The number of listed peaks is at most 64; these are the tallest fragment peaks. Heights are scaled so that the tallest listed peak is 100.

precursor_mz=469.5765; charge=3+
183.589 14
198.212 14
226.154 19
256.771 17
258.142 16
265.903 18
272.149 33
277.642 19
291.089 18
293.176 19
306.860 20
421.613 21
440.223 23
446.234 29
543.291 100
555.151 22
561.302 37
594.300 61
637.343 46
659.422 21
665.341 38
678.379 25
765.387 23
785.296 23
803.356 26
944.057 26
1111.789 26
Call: RPEGPGAQAPSSPR
Chance of being right: 90%
Modifications: none; Molecular formula: C58H95N21O20; Precursor error: +1.0 ppm; Matched intensity: 46%; Bond coverage: 5 of 13; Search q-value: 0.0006; Source protein: Alpha-taxilin (TXLNA, P40222); Neutral mass: 1405.708 Da; Order not shown by the fragments: R1-G4, P5-G6, Q8-A9, S11-R14
Fragment matches:
  183.589 b3-NH3(2+)
  272.149 y5(2+)
  440.223 b4
  446.234 y4
  543.291 y5
  594.300 b6
  637.343 a7
  665.341 b7

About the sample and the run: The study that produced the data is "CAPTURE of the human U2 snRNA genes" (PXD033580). The sample comes from Homo sapiens. Conditions of this sample: strain: HEK293 stably expressing dCas9BAP and BirA; material: crosslinked chromatin; treatment: PSE guide RNA (G6); time: 24 h after guide transfection; extract: streptavidin pull-down of biotinylated dCas9. Protease used: trypsin. Instrument = Q Exactive; fragmentation = HCD.